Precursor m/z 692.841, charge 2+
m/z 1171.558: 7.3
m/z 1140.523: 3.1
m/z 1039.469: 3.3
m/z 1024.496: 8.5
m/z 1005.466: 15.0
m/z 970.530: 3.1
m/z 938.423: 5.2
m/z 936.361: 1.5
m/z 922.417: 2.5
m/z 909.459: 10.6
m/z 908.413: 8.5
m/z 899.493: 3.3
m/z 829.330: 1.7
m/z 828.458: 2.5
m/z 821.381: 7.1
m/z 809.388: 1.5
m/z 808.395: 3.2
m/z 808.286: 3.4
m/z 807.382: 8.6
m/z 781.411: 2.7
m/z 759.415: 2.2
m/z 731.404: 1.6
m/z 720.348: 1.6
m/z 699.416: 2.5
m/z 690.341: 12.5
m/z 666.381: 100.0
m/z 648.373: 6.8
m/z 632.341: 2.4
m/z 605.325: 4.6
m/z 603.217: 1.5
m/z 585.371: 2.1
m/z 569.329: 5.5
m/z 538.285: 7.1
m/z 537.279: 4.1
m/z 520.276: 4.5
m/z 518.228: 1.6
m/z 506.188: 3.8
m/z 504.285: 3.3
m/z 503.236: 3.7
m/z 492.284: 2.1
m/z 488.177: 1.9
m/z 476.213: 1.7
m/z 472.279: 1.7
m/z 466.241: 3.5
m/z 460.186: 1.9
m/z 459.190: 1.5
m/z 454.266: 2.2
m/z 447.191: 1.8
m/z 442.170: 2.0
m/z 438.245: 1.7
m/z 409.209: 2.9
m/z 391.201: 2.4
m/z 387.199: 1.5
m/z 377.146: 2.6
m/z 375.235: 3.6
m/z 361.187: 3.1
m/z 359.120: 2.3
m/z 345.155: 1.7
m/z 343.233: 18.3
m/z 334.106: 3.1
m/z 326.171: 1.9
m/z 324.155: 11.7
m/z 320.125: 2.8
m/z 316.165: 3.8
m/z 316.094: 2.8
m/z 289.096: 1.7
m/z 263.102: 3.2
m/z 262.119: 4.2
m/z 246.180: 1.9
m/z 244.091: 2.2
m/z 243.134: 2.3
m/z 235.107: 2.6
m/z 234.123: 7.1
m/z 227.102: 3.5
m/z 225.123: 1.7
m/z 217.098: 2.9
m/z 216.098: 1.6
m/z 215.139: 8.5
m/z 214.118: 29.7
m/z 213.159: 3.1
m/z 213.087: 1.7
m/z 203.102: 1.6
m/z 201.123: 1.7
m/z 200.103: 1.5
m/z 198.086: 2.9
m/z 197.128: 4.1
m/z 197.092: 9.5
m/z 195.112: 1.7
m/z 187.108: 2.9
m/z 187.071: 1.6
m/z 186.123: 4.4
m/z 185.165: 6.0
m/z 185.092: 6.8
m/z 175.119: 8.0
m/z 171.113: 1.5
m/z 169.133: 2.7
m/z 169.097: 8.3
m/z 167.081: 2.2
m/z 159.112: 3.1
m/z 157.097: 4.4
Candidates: {"VNFDGADPPEPVK": "near certain"}
Modified residues: none
Matched intensity: 55%
Bonds covered: 9 of 12
Organism: Ruegeria pomeroyi
Matched peaks: 169.133 -> PV-CO internal, 185.092 -> DP-CO internal, 186.123 -> a2+, 187.071 -> AD internal, 195.112 -> PP internal, 197.092 -> b2-NH3+, 197.128 -> PV internal, 213.087 -> DP internal, 214.118 -> b2+, 227.102 -> PE internal, 234.123 -> NF-CO internal, 235.107 -> FD-CO internal, 244.091 -> DGA internal, 246.180 -> y2+, 262.119 -> NF internal, 263.102 -> FD internal, 320.125 -> FDG internal, 324.155 -> PPE internal, 326.171 -> EPV internal, 343.233 -> y3+, 359.120 -> DGAD internal, 361.187 -> b3+, 377.146 -> NFD internal, 454.266 -> y4-H2O+, 459.190 -> b4-NH3+, 472.279 -> y4+, 476.213 -> b4+, 520.276 -> PPEPV internal, 569.329 -> y5+, 648.373 -> y6-H2O+, 666.381 -> y6+, 781.411 -> y7+, 909.459 -> y9+, 1024.496 -> y10+, 1171.558 -> y11+
Another precursor seems to contribute: GSALHAMNGTEPSMGEESIR (3+, m/z 691.98): 175.119 -> y1+, 216.098 -> b3+, 375.235 -> y3+, 466.241 -> b5+, 537.279 -> b6+, 690.341 -> y6+, 821.381 -> y7+, 908.413 -> y8+, 1005.466 -> y9+

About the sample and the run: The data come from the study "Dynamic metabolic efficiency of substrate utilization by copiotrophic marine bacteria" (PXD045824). Organisms in this study: Alteromonas macleodii and Ruegeria pomeroyi DSS-3. Protein digestion was performed with trypsin. Instrument = Orbitrap Fusion.